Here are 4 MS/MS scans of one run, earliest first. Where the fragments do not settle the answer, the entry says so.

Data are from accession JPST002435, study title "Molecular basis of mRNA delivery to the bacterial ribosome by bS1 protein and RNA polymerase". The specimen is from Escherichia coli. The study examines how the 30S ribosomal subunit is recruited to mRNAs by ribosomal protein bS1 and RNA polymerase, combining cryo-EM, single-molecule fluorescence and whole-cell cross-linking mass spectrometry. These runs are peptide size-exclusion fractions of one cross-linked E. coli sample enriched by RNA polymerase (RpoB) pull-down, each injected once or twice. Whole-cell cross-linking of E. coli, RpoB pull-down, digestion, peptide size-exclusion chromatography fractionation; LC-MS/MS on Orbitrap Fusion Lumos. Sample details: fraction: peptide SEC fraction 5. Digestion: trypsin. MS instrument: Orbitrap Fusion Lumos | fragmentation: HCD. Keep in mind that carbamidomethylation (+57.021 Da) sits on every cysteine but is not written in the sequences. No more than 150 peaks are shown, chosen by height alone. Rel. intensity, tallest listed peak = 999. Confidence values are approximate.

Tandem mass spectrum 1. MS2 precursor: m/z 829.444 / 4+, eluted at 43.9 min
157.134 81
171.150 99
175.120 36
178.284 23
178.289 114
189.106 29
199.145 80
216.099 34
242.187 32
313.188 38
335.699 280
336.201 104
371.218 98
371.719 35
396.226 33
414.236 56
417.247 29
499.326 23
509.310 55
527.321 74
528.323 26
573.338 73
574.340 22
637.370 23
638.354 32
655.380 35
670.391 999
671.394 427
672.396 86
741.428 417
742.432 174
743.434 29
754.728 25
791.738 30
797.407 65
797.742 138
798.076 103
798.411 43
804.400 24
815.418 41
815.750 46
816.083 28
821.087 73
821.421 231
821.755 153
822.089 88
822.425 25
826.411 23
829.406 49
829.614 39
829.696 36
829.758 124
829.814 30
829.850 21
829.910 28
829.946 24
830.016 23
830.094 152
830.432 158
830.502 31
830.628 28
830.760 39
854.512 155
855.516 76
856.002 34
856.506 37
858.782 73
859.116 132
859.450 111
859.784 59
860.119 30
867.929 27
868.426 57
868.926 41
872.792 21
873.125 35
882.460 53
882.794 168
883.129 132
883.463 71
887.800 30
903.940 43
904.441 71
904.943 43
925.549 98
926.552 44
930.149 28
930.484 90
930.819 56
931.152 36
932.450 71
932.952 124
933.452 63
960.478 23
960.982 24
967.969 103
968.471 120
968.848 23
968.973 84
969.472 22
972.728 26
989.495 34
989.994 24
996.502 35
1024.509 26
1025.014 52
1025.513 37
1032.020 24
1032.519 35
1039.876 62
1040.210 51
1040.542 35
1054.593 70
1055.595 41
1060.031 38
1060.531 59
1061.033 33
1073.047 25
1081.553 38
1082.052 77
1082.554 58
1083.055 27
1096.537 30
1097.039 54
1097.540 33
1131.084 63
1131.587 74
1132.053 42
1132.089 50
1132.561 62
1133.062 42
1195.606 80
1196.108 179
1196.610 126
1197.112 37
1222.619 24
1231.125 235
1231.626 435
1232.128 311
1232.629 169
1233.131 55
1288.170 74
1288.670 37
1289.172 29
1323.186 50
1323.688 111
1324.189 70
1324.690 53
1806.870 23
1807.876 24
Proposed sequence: VVNTLGAPIDGKGPLDHDGFSAVEAIAPGVIER 99%
Mods: none
Calculated mass: 3313.7307 Da
Explained intensity: 61%
Species: Escherichia coli
Interpreted peaks: 171.150 a2; 175.120 y1; 199.145 b2; 216.099 internal-NT; 313.188 b3; 335.699 y6²⁺; 336.201 y6²⁺ 13C; 371.218 y7²⁺; 371.719 y7²⁺ 13C; 396.226 b4-H2O; 414.236 b4; 417.247 y3; 499.326 a5; 509.310 b5-H2O; 527.321 b5; 528.323 b5 13C; 573.338 y5; 574.340 y5 13C; 637.370 b7-H2O; 638.354 b7-NH3; 655.380 b7; 670.391 y6; 671.394 y6 13C; 672.396 y6 13C2; 741.428 y7; 742.432 y7 13C; 743.434 y7 13C2; 797.407 b24³⁺; 797.742 b24³⁺ 13C; 798.076 b24³⁺ 13C2; 798.411 b24³⁺ 13C3; 821.087 b25³⁺; 854.512 y8; 855.516 y8 13C; 858.782 b26³⁺; 859.116 b26³⁺ 13C; 859.450 b26³⁺ 13C2; 859.784 b26³⁺ 13C3; 882.460 b27³⁺; 925.549 y9; 926.552 y9 13C; 930.149 y28³⁺; 1054.593 y10; 1055.595 y10 13C; 1081.553 b22²⁺; 1082.052 b22²⁺ 13C; 1082.554 b22²⁺ 13C2; 1083.055 b22²⁺ 13C3; 1131.084 b23²⁺; 1131.587 b23²⁺ 13C; 1132.089 b23²⁺ 13C2; 1195.606 b24²⁺; 1196.108 b24²⁺ 13C; 1196.610 b24²⁺ 13C2; 1197.112 b24²⁺ 13C3; 1222.619 b25-NH3²⁺; 1231.125 b25²⁺; 1231.626 b25²⁺ 13C; 1232.128 b25²⁺ 13C2; 1232.629 b25²⁺ 13C3; 1323.186 b27²⁺; 1323.688 b27²⁺ 13C; 1324.189 b27²⁺ 13C2; 1324.690 b27²⁺ 13C3

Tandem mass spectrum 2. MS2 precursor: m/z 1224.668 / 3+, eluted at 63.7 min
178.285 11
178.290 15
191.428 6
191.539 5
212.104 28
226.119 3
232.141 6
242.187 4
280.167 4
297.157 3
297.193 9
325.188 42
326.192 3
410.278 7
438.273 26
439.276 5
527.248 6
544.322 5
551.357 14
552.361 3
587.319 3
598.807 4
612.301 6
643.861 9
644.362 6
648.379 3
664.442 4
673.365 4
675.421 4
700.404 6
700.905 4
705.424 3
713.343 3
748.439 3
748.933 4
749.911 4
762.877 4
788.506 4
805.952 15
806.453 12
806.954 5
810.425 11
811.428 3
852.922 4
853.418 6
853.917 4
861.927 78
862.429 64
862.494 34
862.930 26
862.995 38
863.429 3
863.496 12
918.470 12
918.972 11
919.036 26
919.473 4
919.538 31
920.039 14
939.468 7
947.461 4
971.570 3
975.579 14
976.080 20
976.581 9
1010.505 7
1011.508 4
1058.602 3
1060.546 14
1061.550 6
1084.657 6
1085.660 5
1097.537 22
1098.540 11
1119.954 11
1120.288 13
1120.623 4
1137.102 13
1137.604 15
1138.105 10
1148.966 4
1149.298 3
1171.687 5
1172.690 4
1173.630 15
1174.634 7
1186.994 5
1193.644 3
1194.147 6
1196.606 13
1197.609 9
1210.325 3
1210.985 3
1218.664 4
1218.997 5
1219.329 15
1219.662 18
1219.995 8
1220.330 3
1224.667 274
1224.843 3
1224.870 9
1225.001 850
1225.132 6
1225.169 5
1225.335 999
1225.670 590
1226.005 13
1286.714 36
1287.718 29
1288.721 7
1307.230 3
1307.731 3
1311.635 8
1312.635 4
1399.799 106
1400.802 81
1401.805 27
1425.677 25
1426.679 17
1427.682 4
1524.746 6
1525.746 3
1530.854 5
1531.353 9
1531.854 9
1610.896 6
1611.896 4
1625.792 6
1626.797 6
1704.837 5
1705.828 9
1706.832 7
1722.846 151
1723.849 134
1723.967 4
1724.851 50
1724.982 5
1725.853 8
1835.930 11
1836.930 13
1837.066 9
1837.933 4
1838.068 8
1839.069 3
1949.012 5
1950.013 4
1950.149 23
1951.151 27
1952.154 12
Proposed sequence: DISPQAPTHILIIPNILIPTVNDVSAEHEQALGR 99%
Mods: none
Calculated mass: 3670.9683 Da
Explained intensity: 96%
Species: Escherichia coli
Interpreted peaks: 212.104 internal-PN; 226.119 internal-PQ; 232.141 y2; 297.157 internal-PQA; 325.188 internal-IPN; 326.192 internal-IPN 13C; 438.273 internal-IIPN; 439.276 internal-IIPN 13C; 527.248 internal-PTVND; 544.322 y5; 551.357 internal-PNILI; 552.361 internal-PNILI 13C; 587.319 b11²⁺; 598.807 y11²⁺; 612.301 b6; 643.861 b12²⁺; 644.362 b12²⁺ 13C; 673.365 y6; 675.421 internal-PTHILI; 700.404 b13²⁺; 700.905 b13²⁺ 13C; 713.343 y13²⁺; 748.933 b14²⁺; 762.877 y14²⁺; 805.952 b15²⁺; 806.453 b15²⁺ 13C; 806.954 b15²⁺ 13C2; 810.425 y7; 811.428 y7 13C; 852.922 y16-H2O²⁺; 853.418 y16-NH3²⁺; 853.917 y16-NH3²⁺ 13C; 861.927 y16²⁺; 862.429 y16²⁺ 13C; 862.494 b16²⁺; 862.930 y16²⁺ 13C2; 862.995 b16²⁺ 13C; 863.429 y16²⁺ 13C3; 863.496 b16²⁺ 13C2; 918.470 y17²⁺; 918.972 y17²⁺ 13C; 919.036 b17²⁺; 919.473 a9; 919.538 b17²⁺ 13C; 920.039 b17²⁺ 13C2; 939.468 y8; 947.461 b9; 975.579 b18²⁺; 976.080 b18²⁺ 13C; 976.581 b18²⁺ 13C2; 1010.505 y9; 1011.508 y9 13C; 1060.546 b10; 1061.550 b10 13C; 1097.537 y10; 1098.540 y10 13C; 1137.102 y21²⁺; 1137.604 y21²⁺ 13C; 1138.105 y21²⁺ 13C2; 1173.630 b11; 1174.634 b11 13C; 1193.644 y22²⁺; 1194.147 y22²⁺ 13C; 1196.606 y11; 1197.609 y11 13C; 1218.664 prec-H2O³⁺; 1218.997 prec-H2O³⁺ 13C; 1219.329 prec-H2O³⁺ 13C2; 1219.662 prec-H2O³⁺ 13C3; 1224.667 prec³⁺; 1225.001 prec³⁺ 13C; 1225.335 prec³⁺ 13C2; 1225.670 prec³⁺ 13C3; 1286.714 b12; 1287.718 b12 13C; 1288.721 b12 13C2; 1311.635 y12; 1312.635 y12 13C; 1399.799 b13; 1400.802 b13 13C; 1401.805 b13 13C2; 1425.677 y13; 1426.679 y13 13C; 1427.682 y13 13C2; 1524.746 y14; 1525.746 y14 13C; 1530.854 y28²⁺; 1531.353 y28²⁺ 13C; 1531.854 y28²⁺ 13C2; 1610.896 b15; 1611.896 b15 13C; 1625.792 y15; 1626.797 y15 13C; 1704.837 y16-H2O; 1705.828 y16-NH3; 1706.832 y16-NH3 13C; 1722.846 y16; 1723.849 y16 13C; 1723.967 b16; 1724.851 y16 13C2; 1724.982 b16 13C; 1725.853 y16 13C3; 1835.930 y17; 1836.930 y17 13C; 1837.066 b17; 1837.933 y17 13C2; 1838.068 b17 13C; 1839.069 b17 13C2; 1949.012 y18; 1950.013 y18 13C; 1950.149 b18; 1951.151 b18 13C; 1952.154 b18 13C2

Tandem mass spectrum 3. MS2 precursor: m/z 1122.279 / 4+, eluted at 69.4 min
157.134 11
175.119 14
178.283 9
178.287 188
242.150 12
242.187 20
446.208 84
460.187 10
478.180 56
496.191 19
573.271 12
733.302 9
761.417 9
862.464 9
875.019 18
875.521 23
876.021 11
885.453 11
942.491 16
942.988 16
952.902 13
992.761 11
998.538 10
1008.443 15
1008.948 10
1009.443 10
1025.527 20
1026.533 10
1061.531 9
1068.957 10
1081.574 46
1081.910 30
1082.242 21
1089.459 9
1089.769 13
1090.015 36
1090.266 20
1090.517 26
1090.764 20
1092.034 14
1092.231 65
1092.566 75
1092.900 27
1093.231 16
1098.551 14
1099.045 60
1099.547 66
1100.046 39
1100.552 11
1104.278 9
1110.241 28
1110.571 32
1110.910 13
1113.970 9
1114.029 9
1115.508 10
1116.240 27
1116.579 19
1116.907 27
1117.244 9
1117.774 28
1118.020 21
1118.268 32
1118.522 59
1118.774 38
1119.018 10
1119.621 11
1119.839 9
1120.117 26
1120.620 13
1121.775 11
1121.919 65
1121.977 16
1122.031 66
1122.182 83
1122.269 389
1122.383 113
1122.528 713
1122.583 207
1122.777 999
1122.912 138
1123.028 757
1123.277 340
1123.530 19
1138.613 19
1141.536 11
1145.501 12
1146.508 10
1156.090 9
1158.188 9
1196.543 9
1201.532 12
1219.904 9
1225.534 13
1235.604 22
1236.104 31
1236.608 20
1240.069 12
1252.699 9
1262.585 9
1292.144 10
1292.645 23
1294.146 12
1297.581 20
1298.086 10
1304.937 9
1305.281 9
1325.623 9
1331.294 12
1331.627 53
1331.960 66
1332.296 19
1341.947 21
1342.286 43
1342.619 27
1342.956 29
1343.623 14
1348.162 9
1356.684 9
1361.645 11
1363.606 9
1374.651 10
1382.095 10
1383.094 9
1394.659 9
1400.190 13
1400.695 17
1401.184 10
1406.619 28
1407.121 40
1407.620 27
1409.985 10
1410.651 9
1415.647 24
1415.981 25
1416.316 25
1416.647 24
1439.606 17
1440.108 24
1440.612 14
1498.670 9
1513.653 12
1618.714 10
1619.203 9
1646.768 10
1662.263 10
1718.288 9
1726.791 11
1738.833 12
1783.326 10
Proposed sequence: DLWWHDLVEQASDQHQAEEMNAEDPLFILYTSGSTGKPK 60%
Interpreted peaks: 761.417 y8; 862.464 y9; 1025.527 y10; 1026.533 y10 13C; 1117.774 prec-H2O⁴⁺; 1118.020 prec-NH3⁴⁺; 1118.268 prec-NH3⁴⁺ 13C; 1118.522 prec-NH3⁴⁺ 13C2; 1118.774 prec-NH3⁴⁺ 13C3; 1138.613 y11; 1382.095 b23²⁺; 1439.606 b24²⁺; 1440.108 b24²⁺ 13C; 1440.612 b24²⁺ 13C2

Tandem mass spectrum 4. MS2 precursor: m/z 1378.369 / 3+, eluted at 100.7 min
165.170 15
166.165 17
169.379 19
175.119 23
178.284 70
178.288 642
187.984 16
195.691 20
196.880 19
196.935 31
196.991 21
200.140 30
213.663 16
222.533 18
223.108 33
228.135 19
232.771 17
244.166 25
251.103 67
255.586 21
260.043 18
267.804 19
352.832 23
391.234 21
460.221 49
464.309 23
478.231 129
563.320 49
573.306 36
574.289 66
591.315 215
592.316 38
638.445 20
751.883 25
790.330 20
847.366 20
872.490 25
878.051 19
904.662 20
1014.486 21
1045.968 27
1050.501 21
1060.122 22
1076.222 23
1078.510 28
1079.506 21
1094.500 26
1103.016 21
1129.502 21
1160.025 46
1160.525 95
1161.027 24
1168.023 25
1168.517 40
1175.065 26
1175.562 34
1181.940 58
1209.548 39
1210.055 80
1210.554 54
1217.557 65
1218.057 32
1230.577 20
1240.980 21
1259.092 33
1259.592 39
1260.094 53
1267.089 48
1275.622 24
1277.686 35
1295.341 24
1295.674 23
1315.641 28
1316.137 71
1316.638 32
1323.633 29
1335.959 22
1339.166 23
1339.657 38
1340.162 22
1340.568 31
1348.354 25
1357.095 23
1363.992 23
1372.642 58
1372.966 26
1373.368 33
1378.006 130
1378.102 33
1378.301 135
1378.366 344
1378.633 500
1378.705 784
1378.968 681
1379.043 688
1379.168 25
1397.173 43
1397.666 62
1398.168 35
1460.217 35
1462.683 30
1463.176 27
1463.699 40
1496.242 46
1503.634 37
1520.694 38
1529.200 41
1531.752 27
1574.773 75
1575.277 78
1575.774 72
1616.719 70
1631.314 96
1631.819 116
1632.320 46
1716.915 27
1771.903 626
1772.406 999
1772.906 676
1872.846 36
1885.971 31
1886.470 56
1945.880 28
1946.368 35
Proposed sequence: SYLNIPAIISAAEITGAVAIHPGYGFLSENANFAEQVER 90%
Mods: none
Calculated mass: 4132.0906 Da
Explained intensity: 53%
Species: Escherichia coli
Interpreted peaks: 175.119 y1; 223.108 a2; 228.135 internal-GAV; 251.103 b2; 460.221 b4-H2O; 478.231 b4; 563.320 a5; 573.306 b5-H2O; 574.289 b5-NH3; 591.315 b5; 592.316 b5 13C; 872.490 b8; 1014.486 y18²⁺; 1175.065 y21²⁺; 1175.562 y21²⁺ 13C; 1339.166 y25²⁺; 1339.657 y25²⁺ 13C; 1340.162 y25²⁺ 13C2; 1378.366 prec³⁺; 1378.705 prec³⁺ 13C; 1379.043 prec³⁺ 13C2; 1460.217 y27²⁺; 1574.773 y30²⁺; 1575.277 y30²⁺ 13C; 1575.774 y30²⁺ 13C2; 1631.314 y31²⁺; 1631.819 y31²⁺ 13C; 1632.320 y31²⁺ 13C2; 1771.903 y34²⁺; 1772.406 y34²⁺ 13C; 1772.906 y34²⁺ 13C2